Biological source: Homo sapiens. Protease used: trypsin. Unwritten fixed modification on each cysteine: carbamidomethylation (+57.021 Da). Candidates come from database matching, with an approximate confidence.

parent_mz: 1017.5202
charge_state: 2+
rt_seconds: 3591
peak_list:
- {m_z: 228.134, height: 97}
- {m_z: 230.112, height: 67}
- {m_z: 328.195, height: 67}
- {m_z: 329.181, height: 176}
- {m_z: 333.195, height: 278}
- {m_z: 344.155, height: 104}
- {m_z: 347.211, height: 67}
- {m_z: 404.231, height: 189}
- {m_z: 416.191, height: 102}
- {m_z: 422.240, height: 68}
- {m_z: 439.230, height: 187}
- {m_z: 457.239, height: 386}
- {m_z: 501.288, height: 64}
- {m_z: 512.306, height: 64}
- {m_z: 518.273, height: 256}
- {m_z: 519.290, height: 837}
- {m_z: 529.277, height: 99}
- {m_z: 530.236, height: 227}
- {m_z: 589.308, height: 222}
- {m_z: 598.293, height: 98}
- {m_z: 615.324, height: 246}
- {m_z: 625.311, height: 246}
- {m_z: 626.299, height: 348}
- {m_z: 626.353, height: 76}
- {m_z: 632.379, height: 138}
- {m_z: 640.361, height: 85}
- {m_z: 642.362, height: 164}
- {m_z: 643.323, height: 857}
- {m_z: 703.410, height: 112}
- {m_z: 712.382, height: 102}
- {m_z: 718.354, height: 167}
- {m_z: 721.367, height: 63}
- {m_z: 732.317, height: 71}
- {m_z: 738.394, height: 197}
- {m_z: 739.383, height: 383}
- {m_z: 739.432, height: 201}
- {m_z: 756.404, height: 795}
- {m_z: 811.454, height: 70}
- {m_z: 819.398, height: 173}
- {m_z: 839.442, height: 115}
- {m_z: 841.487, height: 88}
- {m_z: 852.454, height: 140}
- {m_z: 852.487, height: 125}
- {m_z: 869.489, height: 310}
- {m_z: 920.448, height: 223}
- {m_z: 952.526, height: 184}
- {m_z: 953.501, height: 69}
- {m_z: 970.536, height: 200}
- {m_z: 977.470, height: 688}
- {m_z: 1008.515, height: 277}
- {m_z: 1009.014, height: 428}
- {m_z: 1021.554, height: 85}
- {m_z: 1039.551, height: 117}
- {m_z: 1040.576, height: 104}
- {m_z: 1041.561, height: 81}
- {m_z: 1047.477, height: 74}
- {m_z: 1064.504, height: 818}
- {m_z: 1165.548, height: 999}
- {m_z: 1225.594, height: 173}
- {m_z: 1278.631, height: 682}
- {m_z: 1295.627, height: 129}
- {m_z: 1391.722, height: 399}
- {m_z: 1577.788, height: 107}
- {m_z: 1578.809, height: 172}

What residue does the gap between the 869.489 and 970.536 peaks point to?
The gap is 101.047, which matches threonine (T), residue mass 101.048.

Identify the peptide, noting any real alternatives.
- INTQWLLTSGTTEANAWK, probability 0.99

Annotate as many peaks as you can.
y2 = 333.195, y3 = 404.231, y4 = 518.273, y5 = 589.308, y6 = 718.354, y7 = 819.398, y8 = 920.448, y9 = 977.470, y10 = 1064.504, y11 = 1165.548, y12 = 1278.631, y13 = 1391.722, y14 = 1577.788, b2 = 228.134, b3 = 329.181, b4 = 457.239, b5 = 643.323, b6 = 756.404, b7 = 869.489, b8 = 970.536, y10-NH3 = 1047.477, b4-H2O = 439.230, b5-H2O = 625.311, b5-NH3 = 626.299, b6-H2O = 738.394, b6-NH3 = 739.383, b7-NH3 = 852.454, b8-H2O = 952.526, b8-NH3 = 953.501, b9-H2O = 1039.551, a5 = 615.324, prec-H2O 2+ = 1008.515, prec-NH3 2+ = 1009.014, int. TQ = 230.112, int. NTQ = 344.155, int. TQW = 416.191, int. TQWL = 529.277, int. NTQW = 530.236
Likely interfering peptide: IIGLDQVAGM[Oxidation]SETALPGAFK [z=2] - y4 = 422.240, b5 = 512.306, y5 = 519.290, y6 = 632.379, y7 = 703.410, b7 = 739.432, y13 = 1295.627